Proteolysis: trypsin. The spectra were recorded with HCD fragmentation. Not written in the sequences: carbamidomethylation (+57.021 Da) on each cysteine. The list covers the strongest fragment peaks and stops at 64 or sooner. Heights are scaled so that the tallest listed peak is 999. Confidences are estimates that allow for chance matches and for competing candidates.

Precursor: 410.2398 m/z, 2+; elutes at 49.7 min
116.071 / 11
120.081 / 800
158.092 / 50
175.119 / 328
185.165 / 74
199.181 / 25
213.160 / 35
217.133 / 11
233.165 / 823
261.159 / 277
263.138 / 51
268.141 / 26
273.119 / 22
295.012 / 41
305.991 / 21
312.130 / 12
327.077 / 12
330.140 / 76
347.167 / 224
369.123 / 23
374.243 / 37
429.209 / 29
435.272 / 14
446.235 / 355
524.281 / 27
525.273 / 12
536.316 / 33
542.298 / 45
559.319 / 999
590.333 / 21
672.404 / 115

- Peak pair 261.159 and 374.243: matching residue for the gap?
  The interval measures 113.084 and matches leucine or isoleucine (L/I), residue mass 113.084.

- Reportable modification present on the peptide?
  None.

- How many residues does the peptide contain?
  7 residues in total.

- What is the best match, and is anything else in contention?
  FLLVGDR
Confidence: 99%

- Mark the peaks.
  120.081 immonium F, 158.092 y1-NH3, 175.119 y1, 185.165 LV-CO internal, 213.160 LV internal, 233.165 a2, 261.159 b2, 273.119 y2-NH3, 330.140 y3-NH3, 347.167 y3, 374.243 b3, 429.209 y4-NH3, 446.235 y4, 542.298 y5-NH3, 559.319 y5, 672.404 y6

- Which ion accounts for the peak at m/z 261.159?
  The peak at m/z 261.159 is the ion b2, which here means the first 2 residues (FL), charge 1+.